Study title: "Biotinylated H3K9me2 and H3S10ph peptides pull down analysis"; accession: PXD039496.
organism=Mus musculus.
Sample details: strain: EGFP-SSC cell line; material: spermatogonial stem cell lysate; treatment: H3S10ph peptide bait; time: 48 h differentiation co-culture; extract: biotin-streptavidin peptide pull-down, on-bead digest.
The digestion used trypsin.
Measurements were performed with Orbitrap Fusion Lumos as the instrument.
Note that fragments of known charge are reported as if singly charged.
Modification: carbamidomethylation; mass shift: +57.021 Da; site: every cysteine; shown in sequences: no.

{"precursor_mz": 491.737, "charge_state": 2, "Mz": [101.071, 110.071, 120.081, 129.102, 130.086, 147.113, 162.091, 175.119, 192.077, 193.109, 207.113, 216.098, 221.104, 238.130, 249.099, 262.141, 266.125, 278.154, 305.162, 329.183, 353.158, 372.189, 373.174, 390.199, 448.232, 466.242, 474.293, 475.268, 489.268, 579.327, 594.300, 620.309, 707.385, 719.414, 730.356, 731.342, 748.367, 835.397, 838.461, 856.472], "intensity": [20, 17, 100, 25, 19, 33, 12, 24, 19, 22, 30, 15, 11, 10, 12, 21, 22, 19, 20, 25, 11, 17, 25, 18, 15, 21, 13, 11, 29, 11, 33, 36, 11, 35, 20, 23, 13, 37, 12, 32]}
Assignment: FSQMVQDK (99%)
Theoretical neutral mass: 981.4590 Da
Order not shown by the fragments: none
What each peak is:
mz,ion
147.113,y1
262.141,y2
390.199,y3
489.268,y4
620.309,y5
748.367,y6
835.397,y7
129.102,y1-H2O
130.086,y1-NH3
372.189,y3-H2O
373.174,y3-NH3
730.356,y6-H2O
731.342,y6-NH3
207.113,a2
216.098,internal SQ
101.071,Imm-Q
120.081,Imm-F